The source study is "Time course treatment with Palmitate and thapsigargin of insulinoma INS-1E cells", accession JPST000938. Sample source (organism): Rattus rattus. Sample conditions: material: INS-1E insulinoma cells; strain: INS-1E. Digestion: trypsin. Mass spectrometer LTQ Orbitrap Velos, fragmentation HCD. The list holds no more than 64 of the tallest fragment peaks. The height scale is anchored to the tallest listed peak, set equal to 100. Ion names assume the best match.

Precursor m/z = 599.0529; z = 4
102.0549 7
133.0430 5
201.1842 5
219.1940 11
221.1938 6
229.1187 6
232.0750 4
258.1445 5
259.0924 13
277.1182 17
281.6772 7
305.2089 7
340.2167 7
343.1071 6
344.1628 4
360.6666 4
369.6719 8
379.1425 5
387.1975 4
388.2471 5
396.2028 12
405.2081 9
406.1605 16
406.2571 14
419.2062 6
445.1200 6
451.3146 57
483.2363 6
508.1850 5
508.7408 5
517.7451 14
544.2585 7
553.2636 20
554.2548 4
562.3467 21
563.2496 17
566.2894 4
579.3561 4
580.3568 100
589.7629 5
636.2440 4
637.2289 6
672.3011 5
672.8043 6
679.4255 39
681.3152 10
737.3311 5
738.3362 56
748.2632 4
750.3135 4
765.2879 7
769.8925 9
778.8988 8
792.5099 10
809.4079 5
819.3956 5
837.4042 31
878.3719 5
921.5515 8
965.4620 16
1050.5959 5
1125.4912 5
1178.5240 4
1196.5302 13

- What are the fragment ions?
  102.0549 = Imm-E, 133.0430 = Imm-C(cam), 229.1187 = internal-VE, 232.0750 = internal-C[Carbamidomethyl]A, 259.0924 = internal-EE, 277.1182 = internal-FE, 281.6772 = y2-H2O^2, 305.2089 = cleaved tag, 340.2167 = y3^2, 379.1425 = internal-C[Carbamidomethyl]AF, 388.2471 = y4-NH3^2, 406.1605 = internal-FEE, 406.2571 = b1, 451.3146 = y1, 508.1850 = internal-C[Carbamidomethyl]AFE, 562.3467 = y2-H2O, 566.2894 = b2, 580.3568 = y2, 679.4255 = y3, 681.3152 = b3, 738.3362 = b4, 769.8925 = y10-H2O^2, 778.8988 = y10^2, 792.5099 = y4, 809.4079 = a5, 819.3956 = b5-H2O, 837.4042 = b5, 921.5515 = y5, 965.4620 = b6, 1050.5959 = y6, 1125.4912 = b7, 1178.5240 = b8-H2O, 1196.5302 = b8

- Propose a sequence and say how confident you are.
  [iTRAQ8plex]-TC[Carbamidomethyl]DGVQC[Carbamidomethyl]AFEELVEK[iTRAQ8plex]
Match probability: 99%
Lower-ranked matches: none close